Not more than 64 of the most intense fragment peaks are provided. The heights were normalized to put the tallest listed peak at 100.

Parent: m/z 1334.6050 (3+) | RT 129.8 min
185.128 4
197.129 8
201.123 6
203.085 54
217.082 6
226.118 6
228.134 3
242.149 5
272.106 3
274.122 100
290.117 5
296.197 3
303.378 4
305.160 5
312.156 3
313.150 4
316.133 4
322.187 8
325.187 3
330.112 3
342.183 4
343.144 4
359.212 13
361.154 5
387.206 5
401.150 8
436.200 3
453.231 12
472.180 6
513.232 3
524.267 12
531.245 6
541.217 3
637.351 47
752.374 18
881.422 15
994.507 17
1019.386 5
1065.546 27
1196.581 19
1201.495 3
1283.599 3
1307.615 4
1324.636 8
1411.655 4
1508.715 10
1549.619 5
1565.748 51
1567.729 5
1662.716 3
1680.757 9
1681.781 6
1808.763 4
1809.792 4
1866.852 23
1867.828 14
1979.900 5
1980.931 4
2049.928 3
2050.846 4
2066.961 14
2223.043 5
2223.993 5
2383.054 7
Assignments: y2 +FR 322.187 | y3 +M 453.231 | y4 +A 524.267 | y5 +L 637.351 | y6 +D 752.374 | y7 +E 881.422 | y8 +L 994.507 | y9 +A 1065.546 | y10 +M 1196.581 | y11 +Q 1324.636 | y12 +S 1411.655 | y13 +P 1508.715 | y14 +G 1565.748 | y15 +D 1680.757 | y16 +E 1809.792 | y17 +G 1866.852 | y18 +I 1979.900 | y19 +S 2066.961 | y21 +GV 2223.043 | y22 +C[Carbamidomethyl] 2383.054 | b2 +MA 203.085 | b3 +A 274.122 | b4 +I 387.206 | y2-NH3 305.160 | y3-NH3 436.200 | y11-NH3 1307.615 | y19-NH3 2049.928 | a4 359.212 | int. AI 185.128 | int. IS 201.123 | int. SE 217.082 | int. NI 228.134 | int. PSQ 313.150
Putative peptide: MAAISESNINFC[Carbamidomethyl]GSHC[Carbamidomethyl]GVSIGEDGPSQMALEDLAMFR (confidence 99%)
Monoisotopic mass: 4000.7522 Da | Precursor error: +10.2 ppm | Share of listed intensity explained: 78% | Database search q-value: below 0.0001 | From protein: Transketolase (TKT, A0ABI7YVR3) | Position in protein: 465-501 | Protein's organism: Felis catus | Observed mass: 4000.793 Da | Residues the ladder does not order: M1-A2, S5-H15, G17-V18, F36-R37

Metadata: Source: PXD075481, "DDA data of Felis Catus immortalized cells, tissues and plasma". Sample: Felis catus. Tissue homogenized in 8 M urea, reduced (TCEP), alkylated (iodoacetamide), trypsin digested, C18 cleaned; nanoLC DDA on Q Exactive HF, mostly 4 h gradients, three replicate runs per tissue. Sample conditions: material: brain tissue; health: healthy. Protein digestion was performed with trypsin. Fragmentation by HCD; spectra measured on Q Exactive HF.